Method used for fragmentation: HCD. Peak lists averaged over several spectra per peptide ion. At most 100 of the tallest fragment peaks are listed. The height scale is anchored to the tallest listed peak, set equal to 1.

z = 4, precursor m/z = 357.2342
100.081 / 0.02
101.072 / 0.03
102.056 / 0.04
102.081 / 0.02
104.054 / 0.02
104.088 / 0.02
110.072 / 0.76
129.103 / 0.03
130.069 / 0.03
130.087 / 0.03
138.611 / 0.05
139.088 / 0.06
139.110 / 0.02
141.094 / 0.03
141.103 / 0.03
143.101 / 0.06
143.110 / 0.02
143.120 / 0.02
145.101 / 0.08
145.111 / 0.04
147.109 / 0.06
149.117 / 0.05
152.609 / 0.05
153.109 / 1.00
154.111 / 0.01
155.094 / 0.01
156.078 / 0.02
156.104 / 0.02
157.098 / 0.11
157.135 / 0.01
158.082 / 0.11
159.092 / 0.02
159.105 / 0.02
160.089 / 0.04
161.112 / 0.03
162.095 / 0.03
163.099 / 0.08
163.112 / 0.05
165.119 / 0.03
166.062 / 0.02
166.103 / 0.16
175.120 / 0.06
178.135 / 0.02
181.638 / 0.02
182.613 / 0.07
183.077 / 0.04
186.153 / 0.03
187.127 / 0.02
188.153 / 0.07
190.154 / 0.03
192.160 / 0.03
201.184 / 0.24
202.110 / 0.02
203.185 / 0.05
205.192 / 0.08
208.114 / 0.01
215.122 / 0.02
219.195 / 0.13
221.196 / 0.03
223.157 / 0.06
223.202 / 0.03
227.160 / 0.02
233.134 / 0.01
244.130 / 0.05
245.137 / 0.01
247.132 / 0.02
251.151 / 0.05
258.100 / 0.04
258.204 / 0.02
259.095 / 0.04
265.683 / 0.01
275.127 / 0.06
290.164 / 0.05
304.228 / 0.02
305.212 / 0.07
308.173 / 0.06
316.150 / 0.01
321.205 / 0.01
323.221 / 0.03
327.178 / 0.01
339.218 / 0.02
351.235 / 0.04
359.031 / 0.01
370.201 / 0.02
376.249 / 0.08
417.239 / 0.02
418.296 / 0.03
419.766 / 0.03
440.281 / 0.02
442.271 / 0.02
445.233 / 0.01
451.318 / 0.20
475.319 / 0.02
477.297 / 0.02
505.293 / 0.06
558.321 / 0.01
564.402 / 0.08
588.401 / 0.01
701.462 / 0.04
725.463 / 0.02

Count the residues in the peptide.
The peptide has 7 residues.

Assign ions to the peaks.
451.318: y(1), 564.402: y(2), 701.462: y(3), 351.235: y(3)++, 419.766: y(4)++, 418.296: b(1), 475.319: b(2), 588.401: b(3), 725.463: b(4), 308.173: internal GIH, 445.233: internal GIHH, 110.072: immonium H, 305.212: intact tag

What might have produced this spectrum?
(itraq8)-LGIHHIK(itraq8) 99%

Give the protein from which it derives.
Bifunctional (p)ppGpp synthase/hydrolase SpoT (spoT, P0AG24), residues 173 to 179.

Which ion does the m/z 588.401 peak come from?
It is b(3) at m/z 588.401: the first 3 residues (LGI), charge 1+.